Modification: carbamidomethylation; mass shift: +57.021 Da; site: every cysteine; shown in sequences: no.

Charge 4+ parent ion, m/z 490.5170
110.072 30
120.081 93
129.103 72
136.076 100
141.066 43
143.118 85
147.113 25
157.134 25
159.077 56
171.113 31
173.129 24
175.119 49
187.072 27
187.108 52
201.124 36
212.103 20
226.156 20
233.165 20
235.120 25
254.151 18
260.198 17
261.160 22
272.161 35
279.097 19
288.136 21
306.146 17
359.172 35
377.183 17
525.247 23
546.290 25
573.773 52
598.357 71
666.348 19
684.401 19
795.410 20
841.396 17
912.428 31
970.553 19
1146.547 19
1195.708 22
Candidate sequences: {"GEYDVTVPKLEGELKGPK": 0.60}
Neutral mass: 1958.039 Da
Assigned peaks: 147.113 y1 | 970.553 y9 | 1195.708 y11 | 598.357 y11++ | 187.072 b2 | 129.103 y1-H2O | 226.156 y2-H2O | 159.077 a2 | 136.076 imm. Y

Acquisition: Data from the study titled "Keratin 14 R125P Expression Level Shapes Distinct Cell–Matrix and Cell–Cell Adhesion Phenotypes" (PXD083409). organism=Homo sapiens. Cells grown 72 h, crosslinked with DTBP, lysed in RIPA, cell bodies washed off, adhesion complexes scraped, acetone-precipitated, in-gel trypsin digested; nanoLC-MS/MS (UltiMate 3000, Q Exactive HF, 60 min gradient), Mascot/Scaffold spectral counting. Conditions of this sample: material: integrin adhesion complexes from keratinocytes; time: 72 h culture; extract: DTBP-crosslinked integrin adhesion complex isolation, in-gel trypsin digestion. Enzyme used for proteolysis: trypsin. Measured on Q Exactive HF.